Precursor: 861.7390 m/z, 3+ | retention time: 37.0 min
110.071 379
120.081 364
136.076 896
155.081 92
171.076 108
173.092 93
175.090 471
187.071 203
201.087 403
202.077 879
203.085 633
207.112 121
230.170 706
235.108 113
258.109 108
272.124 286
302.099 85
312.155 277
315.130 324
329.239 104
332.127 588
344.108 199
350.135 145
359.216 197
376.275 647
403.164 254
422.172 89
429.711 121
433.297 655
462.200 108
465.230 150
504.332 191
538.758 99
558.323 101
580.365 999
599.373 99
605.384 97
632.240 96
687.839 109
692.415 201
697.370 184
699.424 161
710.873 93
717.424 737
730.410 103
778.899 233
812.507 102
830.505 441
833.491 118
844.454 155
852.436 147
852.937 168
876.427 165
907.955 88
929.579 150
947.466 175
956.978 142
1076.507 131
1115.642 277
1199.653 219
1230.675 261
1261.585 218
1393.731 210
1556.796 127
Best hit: MAEAYGEQFYYDGEVLHFGK(+229.16)
Reliability: very strong
Modified residues: a TMT 6/10/11-plex tag on K20
Molecular formula: C117[13C]4H168N25[15N]O35S
Monoisotopic mass: 2582.1991 Da
Precursor mass error: -1.5 ppm
Share of listed intensity explained: 72%
Backbone bonds with an ion: 14 of 19
Precursor neutral mass: 2582.195 Da
Order taken from the database: M1-A2, Y5-Q8, G13-E14
Ions assigned:
110.071 379 imm. H
120.081 364 imm. F
136.076 896 imm. Y
155.081 92 none
171.076 108 none
173.092 93 int AE-CO
175.090 471 a(2)
187.071 203 int GE
201.087 403 int AE
202.077 879 none
203.085 633 b(2)
207.112 121 int AY-CO
230.170 706 whole tag
235.108 113 int AY
258.109 108 int EQ
272.124 286 int AEA
302.099 85 int DGE
312.155 277 none
315.130 324 int GEQ
329.239 104 none
332.127 588 b(3)
344.108 199 none
350.135 145 int YGE
359.216 197 y(4)++
376.275 647 y(1)
403.164 254 b(4)
422.172 89 none
429.711 121 none
433.297 655 y(2)
462.200 108 int GEQF
465.230 150 none
504.332 191 none
538.758 99 none
558.323 101 y(8)++
580.365 999 y(3)
599.373 99 none
605.384 97 none
632.240 96 none
687.839 109 none
692.415 201 none
697.370 184 y(10)++
699.424 161 none
710.873 93 none
717.424 737 y(4)
730.410 103 none
778.899 233 y(11)++
812.507 102 none
830.505 441 y(5)
833.491 118 none
844.454 155 none
852.436 147 y(12)++
852.937 168 y(12)++ isotope
876.427 165 none
907.955 88 y(13)-NH3++
929.579 150 y(6)
947.466 175 none
956.978 142 none
1076.507 131 none
1115.642 277 y(8)
1199.653 219 none
1230.675 261 y(9)
1261.585 218 none
1393.731 210 y(10)
1556.796 127 y(11)

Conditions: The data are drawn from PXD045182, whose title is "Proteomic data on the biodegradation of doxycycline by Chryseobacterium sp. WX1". The sample was prepared from Chryseobacterium sp. P567. Recorded for this sample: strain: WX1; material: cells; time: 24 h; medium: doxycycline degradation medium. Peptides were produced with trypsin as the protease. MS2 spectra: HCD, acquired on Orbitrap Exploris 480.